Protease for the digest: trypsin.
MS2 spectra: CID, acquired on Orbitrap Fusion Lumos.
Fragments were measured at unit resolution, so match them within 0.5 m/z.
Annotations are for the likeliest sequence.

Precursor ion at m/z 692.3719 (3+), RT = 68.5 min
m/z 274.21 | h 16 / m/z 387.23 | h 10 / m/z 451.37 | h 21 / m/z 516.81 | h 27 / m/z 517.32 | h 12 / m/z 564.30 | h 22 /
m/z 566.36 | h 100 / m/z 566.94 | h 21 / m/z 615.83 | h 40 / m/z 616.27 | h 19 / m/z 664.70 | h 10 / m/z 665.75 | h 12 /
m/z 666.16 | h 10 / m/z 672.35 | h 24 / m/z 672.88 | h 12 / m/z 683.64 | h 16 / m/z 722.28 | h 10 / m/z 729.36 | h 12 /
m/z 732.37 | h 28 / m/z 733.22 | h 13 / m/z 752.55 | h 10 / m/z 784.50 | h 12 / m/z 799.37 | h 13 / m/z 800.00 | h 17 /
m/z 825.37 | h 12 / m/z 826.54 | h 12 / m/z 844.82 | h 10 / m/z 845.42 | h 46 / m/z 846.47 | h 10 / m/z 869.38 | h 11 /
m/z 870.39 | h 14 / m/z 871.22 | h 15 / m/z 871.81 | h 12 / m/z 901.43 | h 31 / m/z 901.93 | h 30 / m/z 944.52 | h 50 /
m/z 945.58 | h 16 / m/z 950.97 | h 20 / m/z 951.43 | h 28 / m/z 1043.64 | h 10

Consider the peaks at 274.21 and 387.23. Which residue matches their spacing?
The separation is 113.02, consistent with leucine or isoleucine (L/I) at residue mass 113.08.

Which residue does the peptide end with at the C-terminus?
R = arginine.

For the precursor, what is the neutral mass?
2074.094 Da, found by subtracting 1.00728 from the m/z and multiplying the difference by 3.

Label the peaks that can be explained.
566.36 -> b(7)^2, 944.52 -> y(8), 845.42 -> y(7), 615.83 -> b(8)^2, 901.43 -> b(13)^2, 732.37 -> y(6), 672.35 -> b(9)^2, 564.30 -> b(2), 950.97 -> b(14)^2, 274.21 -> y(2), 945.58 -> y(8) M+1, 733.22 -> y(6) M+1, 729.36 -> b(10)^2, 846.47 -> y(7) M+1, 1043.64 -> y(9), 844.82 -> b(12)^2, 387.23 -> y(3)

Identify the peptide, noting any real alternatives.
[TMTpro]-MQPDQQVVINC[Carbamidomethyl]AIVR - very high